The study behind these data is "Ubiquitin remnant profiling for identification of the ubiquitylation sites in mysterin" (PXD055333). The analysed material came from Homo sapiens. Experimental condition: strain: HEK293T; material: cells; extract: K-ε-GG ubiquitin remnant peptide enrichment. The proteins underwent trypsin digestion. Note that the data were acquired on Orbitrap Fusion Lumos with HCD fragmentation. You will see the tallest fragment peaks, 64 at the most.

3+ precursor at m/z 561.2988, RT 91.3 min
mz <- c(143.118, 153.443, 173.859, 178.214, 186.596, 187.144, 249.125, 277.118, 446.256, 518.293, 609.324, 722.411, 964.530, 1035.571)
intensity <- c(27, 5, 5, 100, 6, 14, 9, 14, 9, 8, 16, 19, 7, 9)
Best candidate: GLFEEAAK(+114.04)LYDLAK (confidence 0.90)
Precursor mass error: +1.4 ppm | Matched intensity: 38% | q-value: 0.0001 | From protein: Nuclear pore complex protein Nup93 (NUP93, Q8N1F7) | Protein's organism: Homo sapiens | Stretches of unproven order: G1-A6, D11-K14
Fragment assignments: 143.12 (a2), 446.26 (y4), 518.29 (y8^2), 609.32 (y5), 722.41 (y6), 964.53 (y7), 1035.57 (y8)